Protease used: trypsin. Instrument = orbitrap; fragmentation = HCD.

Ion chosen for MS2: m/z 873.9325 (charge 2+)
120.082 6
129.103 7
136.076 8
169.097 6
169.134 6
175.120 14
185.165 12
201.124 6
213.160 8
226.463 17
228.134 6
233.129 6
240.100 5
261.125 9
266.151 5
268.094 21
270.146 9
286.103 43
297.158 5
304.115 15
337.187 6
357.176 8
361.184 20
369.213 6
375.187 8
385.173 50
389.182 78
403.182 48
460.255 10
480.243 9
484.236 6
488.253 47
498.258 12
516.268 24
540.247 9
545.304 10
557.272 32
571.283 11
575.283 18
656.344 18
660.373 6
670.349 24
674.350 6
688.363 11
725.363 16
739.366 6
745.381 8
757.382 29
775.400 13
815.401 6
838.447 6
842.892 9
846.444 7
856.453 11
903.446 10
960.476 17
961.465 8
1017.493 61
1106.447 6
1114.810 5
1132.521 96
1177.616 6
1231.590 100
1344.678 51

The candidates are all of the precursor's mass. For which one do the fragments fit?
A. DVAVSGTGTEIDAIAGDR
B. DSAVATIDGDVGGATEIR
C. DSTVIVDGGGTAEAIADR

Candidate C, DSTVIVDGGGTAEAIADR. Matched b and y fragment ions: 2 for A, 1 for B and 15 for C.

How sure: very high
Assigned peaks:
y1	175.120
y3	361.184
y5	545.304
y6	674.350
y7	745.381
y8	846.444
y9	903.446
y10	960.476
y11	1017.493
y12	1132.521
y13	1231.590
y14	1344.678
b3	304.115
b4	403.182
b5	516.268
y6-H2O	656.344
b3-H2O	286.103
b4-H2O	385.173
b5-H2O	498.258
a4	375.187
int. VI-CO	185.165
int. TV	201.124
int. VI	213.160